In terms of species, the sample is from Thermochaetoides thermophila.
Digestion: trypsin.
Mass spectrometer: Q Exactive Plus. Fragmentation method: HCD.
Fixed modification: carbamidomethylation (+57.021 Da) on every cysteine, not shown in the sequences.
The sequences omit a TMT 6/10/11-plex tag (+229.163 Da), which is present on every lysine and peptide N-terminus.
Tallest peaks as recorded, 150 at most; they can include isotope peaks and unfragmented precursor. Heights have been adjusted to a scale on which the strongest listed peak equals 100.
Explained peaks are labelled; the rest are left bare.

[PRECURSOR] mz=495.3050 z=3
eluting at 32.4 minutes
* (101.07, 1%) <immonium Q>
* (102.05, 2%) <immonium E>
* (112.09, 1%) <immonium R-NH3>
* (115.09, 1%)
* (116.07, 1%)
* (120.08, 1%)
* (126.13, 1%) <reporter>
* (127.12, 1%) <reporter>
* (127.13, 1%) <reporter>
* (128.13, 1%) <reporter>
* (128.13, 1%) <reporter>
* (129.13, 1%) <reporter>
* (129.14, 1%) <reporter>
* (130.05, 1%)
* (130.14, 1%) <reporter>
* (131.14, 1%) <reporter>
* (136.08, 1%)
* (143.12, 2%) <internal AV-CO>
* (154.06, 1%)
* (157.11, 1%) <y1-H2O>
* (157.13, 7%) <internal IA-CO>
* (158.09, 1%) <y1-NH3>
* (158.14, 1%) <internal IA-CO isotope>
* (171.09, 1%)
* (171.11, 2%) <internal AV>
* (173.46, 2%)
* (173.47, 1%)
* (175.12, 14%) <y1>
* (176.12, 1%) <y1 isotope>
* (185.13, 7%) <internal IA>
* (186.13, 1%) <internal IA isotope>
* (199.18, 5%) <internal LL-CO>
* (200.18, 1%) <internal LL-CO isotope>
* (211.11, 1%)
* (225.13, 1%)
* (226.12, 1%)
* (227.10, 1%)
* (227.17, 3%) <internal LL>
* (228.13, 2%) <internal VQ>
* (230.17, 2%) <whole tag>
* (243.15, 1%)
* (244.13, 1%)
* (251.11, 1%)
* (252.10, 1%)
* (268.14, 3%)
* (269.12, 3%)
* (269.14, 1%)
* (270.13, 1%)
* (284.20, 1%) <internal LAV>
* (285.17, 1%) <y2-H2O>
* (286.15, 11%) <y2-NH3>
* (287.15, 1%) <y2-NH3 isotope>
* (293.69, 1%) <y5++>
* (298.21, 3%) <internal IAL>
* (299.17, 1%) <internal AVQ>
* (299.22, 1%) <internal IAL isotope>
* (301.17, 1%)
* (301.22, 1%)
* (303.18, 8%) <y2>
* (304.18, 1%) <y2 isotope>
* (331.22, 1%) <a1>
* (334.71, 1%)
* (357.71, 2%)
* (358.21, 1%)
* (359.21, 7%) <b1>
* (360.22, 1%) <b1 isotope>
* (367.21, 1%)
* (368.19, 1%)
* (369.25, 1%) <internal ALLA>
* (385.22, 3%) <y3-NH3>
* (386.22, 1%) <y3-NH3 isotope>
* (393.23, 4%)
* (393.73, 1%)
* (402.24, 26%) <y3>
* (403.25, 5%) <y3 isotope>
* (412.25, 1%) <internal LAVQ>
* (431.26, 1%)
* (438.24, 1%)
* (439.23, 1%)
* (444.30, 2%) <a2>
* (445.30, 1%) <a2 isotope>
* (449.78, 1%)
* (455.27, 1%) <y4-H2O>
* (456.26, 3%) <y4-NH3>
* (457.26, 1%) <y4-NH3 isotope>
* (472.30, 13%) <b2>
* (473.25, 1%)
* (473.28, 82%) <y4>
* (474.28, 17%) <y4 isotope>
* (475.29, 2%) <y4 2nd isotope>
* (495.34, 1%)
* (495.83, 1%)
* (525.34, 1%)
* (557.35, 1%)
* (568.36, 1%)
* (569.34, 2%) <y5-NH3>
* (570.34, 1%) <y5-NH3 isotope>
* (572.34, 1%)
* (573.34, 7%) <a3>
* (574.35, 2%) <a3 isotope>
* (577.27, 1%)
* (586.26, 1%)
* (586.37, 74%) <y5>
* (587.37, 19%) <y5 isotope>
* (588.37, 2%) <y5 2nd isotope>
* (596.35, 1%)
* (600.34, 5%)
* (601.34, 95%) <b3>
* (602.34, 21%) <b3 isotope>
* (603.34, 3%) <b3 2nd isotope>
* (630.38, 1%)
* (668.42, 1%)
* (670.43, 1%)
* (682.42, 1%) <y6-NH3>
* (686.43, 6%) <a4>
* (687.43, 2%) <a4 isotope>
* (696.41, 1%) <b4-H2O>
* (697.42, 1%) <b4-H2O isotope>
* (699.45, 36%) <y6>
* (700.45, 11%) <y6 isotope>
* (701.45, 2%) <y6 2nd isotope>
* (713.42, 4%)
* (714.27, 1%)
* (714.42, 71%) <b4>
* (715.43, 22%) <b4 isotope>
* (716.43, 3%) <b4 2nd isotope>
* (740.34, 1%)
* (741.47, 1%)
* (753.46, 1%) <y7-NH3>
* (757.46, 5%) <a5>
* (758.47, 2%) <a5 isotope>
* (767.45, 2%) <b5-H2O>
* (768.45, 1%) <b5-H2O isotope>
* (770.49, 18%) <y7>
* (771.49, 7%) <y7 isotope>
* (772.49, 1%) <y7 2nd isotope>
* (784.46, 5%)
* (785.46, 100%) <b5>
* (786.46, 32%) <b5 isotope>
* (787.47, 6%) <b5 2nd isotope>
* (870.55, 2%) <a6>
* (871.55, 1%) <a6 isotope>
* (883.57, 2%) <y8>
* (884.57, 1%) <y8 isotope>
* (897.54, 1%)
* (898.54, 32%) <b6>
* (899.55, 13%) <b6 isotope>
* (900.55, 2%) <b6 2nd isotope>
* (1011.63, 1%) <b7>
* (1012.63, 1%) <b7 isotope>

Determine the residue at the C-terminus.
Arginine, R.

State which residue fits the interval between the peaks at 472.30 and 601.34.
The residue mass of glutamate (E) is 129.04, which matches the gap of 129.04.

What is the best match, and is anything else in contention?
{"ELEIALLAVQR": "very high"}

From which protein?
3'(2'),5'-bisphosphate nucleotidase (CTHT_0043470, G0S8U6, Chaetomium thermophilum), residues 8 to 18.

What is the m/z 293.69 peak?
At m/z 293.69 the ion is y5++, which denotes the last 5 residues (LAVQR), charge 2+.